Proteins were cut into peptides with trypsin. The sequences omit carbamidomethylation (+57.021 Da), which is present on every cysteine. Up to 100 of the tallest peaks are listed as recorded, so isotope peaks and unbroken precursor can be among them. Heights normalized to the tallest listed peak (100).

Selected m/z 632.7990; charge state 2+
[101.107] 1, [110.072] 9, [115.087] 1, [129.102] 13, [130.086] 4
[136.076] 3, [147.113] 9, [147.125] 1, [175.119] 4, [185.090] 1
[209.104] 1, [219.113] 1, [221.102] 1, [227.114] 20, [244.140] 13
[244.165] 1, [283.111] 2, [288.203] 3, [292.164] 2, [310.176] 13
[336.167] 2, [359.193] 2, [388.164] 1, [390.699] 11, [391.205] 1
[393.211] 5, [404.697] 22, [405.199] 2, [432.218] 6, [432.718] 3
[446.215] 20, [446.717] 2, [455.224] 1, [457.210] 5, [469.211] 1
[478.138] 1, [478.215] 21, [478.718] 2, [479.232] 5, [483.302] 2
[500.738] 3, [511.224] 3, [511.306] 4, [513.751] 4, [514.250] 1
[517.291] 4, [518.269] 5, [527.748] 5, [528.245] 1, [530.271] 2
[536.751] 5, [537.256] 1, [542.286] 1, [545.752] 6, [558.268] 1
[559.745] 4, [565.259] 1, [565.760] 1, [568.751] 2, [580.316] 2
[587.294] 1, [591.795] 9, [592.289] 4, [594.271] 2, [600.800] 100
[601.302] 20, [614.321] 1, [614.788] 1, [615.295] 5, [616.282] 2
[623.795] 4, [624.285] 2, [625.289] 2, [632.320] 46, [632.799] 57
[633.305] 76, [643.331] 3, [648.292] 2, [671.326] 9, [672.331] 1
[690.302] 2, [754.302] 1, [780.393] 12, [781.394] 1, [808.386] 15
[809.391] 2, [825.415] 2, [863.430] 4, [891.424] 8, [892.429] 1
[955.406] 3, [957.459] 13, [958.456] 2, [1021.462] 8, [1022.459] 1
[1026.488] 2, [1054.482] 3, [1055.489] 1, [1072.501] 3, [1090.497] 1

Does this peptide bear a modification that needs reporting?
Yes. The peptide carries the following: oxidation on M8.

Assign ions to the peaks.
147.11	y1 +K
310.18	y2 +Y
457.21	y3 +M[+15.9949]
594.27	y4 +H
754.30	y5 +C
1021.46	y8 +PGL
244.14	b2 +SR
671.33	b6
336.17	b6++
808.39	b7 +H
404.70	b7++
478.22	b8++ +M[+15.9949]
559.75	b9++ +Y
129.10	y1-H2O
130.09	y1-NH3
292.16	y2-H2O
393.21	y3-CH4SO
530.27	y4-CH4SO
690.30	y5-CH4SO
957.46	y8-CH4SO
227.11	b2-NH3
891.42	b8-CH4SO
469.21	b8-H2O++
1054.48	b9-CH4SO
643.33	a6
780.39	a7
600.80	precursor-CH4SO++
623.80	precursor-H2O++
624.29	precursor-NH3++
632.80	precursor++
101.11	immonium K
110.07	immonium H
136.08	immonium Y
405.20	b7++ isotope
478.72	b8++ isotope
601.30	precursor-CH4SO++ isotope
633.31	precursor++ isotope
672.33	b6 isotope
781.39	a7 isotope
809.39	b7 isotope
892.43	b8-CH4SO isotope
958.46	y8-CH4SO isotope
1022.46	y8 isotope
1055.49	b9-CH4SO isotope

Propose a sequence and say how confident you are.
SRPGLCHM[+15.9949]YK [99%]

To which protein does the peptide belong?
Isoform 4 of Myelin basic protein (Mbp, P04370-4), residues 74 to 83.

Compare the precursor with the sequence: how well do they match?
The calculated m/z is 632.7999, so the error is -1.4 ppm.

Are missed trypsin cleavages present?
There are none.

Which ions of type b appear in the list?
b2, b6, b7, b8 and b9.